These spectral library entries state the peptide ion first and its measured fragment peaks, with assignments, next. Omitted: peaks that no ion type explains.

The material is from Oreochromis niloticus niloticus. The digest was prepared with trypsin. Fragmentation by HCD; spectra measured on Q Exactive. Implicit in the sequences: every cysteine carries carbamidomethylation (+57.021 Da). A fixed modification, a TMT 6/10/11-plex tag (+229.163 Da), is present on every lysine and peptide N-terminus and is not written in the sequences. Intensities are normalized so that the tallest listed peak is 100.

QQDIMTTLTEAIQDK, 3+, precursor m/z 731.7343
101.07	12	imm Q
102.06	11	imm E
104.05	41	imm M
185.09	17	internal-TT-H2O
187.14	11	internal-TL-CO
197.13	14	internal-TL-H2O
203.10	9	internal-TT
213.09	7	internal-TE-H2O
215.14	11	internal-TL
230.17	94	intact tag
231.10	17	internal-TE
301.18	7	y3-H2O(2+)
302.13	8	internal-TEA
358.23	7	b1
376.28	100	y1
491.30	45	y2
601.31	50	b3
619.36	61	y3
714.40	59	b4
803.48	19	y5
845.44	37	b5
928.47	14	b6-H2O
932.52	8	y6
946.49	25	b6
1029.52	19	b7-H2O
1033.57	10	y7
1047.53	14	b7
Certainty: 0.99